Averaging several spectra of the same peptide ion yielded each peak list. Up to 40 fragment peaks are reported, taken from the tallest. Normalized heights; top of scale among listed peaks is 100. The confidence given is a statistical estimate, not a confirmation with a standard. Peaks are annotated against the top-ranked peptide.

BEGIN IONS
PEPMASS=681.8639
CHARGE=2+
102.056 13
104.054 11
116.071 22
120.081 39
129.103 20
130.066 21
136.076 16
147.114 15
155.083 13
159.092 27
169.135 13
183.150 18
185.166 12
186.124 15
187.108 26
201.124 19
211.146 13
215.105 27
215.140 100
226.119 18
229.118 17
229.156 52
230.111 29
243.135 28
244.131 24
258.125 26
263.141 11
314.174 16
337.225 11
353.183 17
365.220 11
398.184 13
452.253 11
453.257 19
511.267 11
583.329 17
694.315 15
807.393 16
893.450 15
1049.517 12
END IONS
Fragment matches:
147.11 → y(1) +K
893.45 → y(7)
258.13 → b(2) +WA
129.10 → y(1)-H2O
201.12 → y(2)-NH3
353.18 → b(3)-H2O
452.25 → b(4)-H2O
102.06 → Imm-E
120.08 → Imm-F
159.09 → Imm-W
Proposed sequence: WALVNWEFVAK - 90%
Mods: none; Chemical formula: C68H95N15O15; Monoisotopic mass: 1361.7132 Da; Backbone bonds with an ion: 3 of 10; Stretches of unproven order: W1-A2, L3-V4, N5-A10

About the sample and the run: Taxonomy: Escherichia coli. The spectra were recorded with HCD fragmentation.